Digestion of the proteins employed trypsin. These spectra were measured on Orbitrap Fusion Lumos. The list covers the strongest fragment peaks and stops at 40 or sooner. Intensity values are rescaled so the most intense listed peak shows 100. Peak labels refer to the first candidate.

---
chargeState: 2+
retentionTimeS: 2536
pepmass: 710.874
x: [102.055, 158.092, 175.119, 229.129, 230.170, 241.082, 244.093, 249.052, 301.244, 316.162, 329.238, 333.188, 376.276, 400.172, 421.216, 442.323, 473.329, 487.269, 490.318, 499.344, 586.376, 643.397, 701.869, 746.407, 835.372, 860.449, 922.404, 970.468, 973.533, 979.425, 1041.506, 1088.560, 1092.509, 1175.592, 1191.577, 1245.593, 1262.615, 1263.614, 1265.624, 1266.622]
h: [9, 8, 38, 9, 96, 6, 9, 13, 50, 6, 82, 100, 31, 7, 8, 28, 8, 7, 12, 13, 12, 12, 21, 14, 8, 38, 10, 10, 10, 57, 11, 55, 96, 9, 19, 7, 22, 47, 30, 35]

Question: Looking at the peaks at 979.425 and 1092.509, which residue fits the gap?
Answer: A residue mass of 113.084, that of leucine or isoleucine (L/I), matches the observed gap of 113.084.

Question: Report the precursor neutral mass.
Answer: Computed: 1419.733 Da. Method: (m/z − 1.00728) × 2.

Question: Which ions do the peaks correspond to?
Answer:
333.188  y3
1092.509  y11
230.170  intact tag
329.238  b1
979.425  y10
1088.560  b9
301.244  a1
175.119  y1
860.449  b7
442.323  b2
701.869  precursor-18^2
746.407  b6
499.344  b3
586.376  b4
643.397  b5
973.533  b8
922.404  y9
1175.592  b10
229.129  y2-17
158.092  y1-17
835.372  y8
316.162  y3-17

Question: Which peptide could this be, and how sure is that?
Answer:
1) (tmt)-VIGSGCNLDSAR (prob. 99%)

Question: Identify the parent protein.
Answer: L-lactate dehydrogenase C chain (Ldhc, P00342), residues 158 to 169 (other genes whose proteins hold it: 2).

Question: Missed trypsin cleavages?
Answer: No.

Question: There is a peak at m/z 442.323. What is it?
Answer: Peak at m/z 442.323, assigned b2: the first 2 residues (VI), charge 1+.

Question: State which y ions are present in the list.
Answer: y1, y3, y8, y9, y10 and y11.